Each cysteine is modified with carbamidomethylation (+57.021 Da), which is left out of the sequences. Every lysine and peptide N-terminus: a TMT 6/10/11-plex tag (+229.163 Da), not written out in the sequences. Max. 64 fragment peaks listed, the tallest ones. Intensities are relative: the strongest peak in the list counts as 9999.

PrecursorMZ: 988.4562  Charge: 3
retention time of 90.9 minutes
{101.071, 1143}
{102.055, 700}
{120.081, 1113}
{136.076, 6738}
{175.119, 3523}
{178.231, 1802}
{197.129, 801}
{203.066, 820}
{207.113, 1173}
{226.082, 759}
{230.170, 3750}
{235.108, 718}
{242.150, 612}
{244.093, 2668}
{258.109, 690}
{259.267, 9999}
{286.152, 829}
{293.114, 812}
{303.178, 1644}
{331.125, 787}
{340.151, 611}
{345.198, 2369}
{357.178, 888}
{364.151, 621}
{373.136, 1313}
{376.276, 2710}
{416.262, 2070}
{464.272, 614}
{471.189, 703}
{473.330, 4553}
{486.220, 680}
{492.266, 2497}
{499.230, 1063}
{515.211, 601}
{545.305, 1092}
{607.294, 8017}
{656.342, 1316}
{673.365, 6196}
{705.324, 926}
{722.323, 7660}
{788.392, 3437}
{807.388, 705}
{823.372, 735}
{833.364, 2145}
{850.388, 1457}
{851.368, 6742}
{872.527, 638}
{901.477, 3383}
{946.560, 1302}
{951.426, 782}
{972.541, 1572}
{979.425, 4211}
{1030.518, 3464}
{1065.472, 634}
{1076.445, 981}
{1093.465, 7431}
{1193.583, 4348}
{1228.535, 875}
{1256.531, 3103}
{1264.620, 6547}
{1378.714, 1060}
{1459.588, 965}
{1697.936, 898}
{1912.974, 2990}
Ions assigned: 175.119 y1 +R, 303.178 y2 +Q, 416.262 y3 +I, 545.305 y4 +E, 673.365 y5 +Q, 788.392 y6 +D, 901.477 y7 +I, 1030.518 y8 +E, 1193.583 y9 +Y, 1264.620 y10 +A, 345.198 b1 +D, 492.266 b2 +F, 607.294 b3 +N[Deamidated], 722.323 b4 +N[Deamidated], 851.368 b5 +E, 979.425 b6 +Q, 1093.465 b7 +N, 1256.531 b8 +Y, 286.152 y2-17, 656.342 y5-17, 1076.445 b7-17, 464.272 a2, 823.372 a5, 951.426 a6, 1065.472 a7, 1228.535 a8, 203.066 SD internal, 207.113 AY-28 internal, 235.108 AY internal, 242.150 QI internal, 244.093 DQ internal, 258.109 EQ internal, 293.114 YE internal, 331.125 SDQ internal, 357.178 DQI internal, 364.151 AYE internal, 373.136 N[Deamidated]EQ internal, 486.220 EIDQ internal, 101.071 imm. Q, 102.055 imm. E, 120.081 imm. F, 136.076 imm. Y, 230.170 tag ion
Ranked matches:
1. DFN[Deamidated]N[Deamidated]EQNYSDQIAYEIDQEIQR: 99%
PTMs: deamidation on N3 and deamidation on N4 | Chemical formula: C124[13C]4H188N31[15N]O49 | Mass error: +5.4 ppm | Explained intensity: 74% | Backbone bonds with an ion: 18 of 21 | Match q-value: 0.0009 | Order not fixed by the main ion series: S9-I12

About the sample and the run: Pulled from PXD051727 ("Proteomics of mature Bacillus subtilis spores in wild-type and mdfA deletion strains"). Taxon: Bacillus subtilis PY79. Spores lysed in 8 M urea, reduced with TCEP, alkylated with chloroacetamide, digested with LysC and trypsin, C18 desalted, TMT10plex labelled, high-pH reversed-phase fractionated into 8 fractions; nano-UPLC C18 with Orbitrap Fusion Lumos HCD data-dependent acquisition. Recorded for this sample: strain: PY79; material: mature spores; extract: high pH reversed-phase peptide fraction; fraction: 1. Enzyme used for proteolysis: trypsin.